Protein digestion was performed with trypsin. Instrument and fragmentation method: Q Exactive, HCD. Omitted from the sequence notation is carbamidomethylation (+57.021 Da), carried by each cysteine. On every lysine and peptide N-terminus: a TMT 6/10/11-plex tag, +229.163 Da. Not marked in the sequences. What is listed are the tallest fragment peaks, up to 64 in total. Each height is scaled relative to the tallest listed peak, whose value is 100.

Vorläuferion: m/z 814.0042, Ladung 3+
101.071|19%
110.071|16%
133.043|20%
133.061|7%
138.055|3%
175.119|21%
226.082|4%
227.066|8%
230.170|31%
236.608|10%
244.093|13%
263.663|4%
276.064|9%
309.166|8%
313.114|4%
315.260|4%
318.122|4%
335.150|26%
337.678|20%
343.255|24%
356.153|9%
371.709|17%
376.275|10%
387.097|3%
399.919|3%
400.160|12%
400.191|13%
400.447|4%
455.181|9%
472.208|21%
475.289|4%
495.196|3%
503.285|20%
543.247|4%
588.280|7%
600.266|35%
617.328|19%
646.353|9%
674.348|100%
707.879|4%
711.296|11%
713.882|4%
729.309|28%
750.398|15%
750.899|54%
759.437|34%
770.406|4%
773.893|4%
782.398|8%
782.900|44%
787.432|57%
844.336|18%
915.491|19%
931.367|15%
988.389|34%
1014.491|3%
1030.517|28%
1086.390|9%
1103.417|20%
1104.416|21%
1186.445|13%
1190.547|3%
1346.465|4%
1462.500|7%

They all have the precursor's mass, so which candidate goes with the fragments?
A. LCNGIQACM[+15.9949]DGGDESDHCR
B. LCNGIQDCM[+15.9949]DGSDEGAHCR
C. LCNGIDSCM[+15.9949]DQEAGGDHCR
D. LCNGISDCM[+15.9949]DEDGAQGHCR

Option B, LCNGIQDCM[+15.9949]DGSDEGAHCR.

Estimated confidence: confident
Fragment annotation:
175.119	y1
335.150	y2
472.208	y3
236.608	y3++
543.247	y4
600.266	y5
729.309	y6
844.336	y7
931.367	y8
988.389	y9
1103.417	y10
343.255	b1
503.285	b2
617.328	b3
674.348	b4
787.432	b5
915.491	b6
1030.517	b7
1190.547	b8
318.122	y2-NH3
455.181	y3-NH3
711.296	y6-H2O
356.153	y6-H2O++
1086.390	y10-NH3
1186.445	y11-CH4SO
770.406	b5-NH3
315.260	a1
475.289	a2
646.353	a4
759.437	a5
244.093	int(QD)
276.064	int(DC)
101.071	immonium Q
110.071	immonium H
133.043	immonium C(cam)
230.170	whole tag
1104.416	y10 iso1